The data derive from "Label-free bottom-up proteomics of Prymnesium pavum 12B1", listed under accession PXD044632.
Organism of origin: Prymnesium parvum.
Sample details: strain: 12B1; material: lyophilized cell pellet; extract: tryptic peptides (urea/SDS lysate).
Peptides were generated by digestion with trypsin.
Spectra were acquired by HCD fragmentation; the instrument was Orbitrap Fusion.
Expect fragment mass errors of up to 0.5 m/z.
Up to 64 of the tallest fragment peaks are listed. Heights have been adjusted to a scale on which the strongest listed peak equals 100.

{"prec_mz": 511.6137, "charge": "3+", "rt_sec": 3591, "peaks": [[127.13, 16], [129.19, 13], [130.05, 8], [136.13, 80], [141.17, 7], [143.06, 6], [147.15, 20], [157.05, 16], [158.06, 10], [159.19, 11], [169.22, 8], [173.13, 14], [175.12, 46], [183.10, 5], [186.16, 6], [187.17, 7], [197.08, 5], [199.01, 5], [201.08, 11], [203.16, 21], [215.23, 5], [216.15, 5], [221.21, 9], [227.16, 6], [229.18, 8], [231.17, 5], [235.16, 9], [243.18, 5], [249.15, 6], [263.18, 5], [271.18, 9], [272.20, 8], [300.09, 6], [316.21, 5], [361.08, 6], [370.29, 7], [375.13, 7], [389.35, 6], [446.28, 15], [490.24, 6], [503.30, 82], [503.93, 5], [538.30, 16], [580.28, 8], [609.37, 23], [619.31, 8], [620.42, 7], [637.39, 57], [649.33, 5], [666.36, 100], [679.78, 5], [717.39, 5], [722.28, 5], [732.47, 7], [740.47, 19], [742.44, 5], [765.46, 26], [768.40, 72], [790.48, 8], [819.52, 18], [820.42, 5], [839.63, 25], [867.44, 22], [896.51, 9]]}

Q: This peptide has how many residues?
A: 14 amino acid residues.

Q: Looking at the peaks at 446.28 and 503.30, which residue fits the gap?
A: Between the peaks lies a gap of 57.02, matching glycine (G), for which the residue mass is 57.02.

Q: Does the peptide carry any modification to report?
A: None.

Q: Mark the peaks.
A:
  175.12 y1 +R
  389.35 y3 +TI
  446.28 y4 +G
  503.30 y5 +G
  666.36 y6 +Y
  765.46 y7 +V
  896.51 y8 +M
  717.39 y13++
  370.29 b3 +VNR
  538.30 b5 +PA
  637.39 b6 +V
  768.40 b7 +M
  867.44 b8 +V
  679.78 b13++
  157.05 y1-H2O
  271.18 y2-NH3
  649.33 y6-NH3
  197.08 b2-NH3
  619.31 b6-H2O
  609.37 a6
  136.13 Y immonium

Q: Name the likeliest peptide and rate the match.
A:
- VNRPAVMVYGGTIR, probability 0.99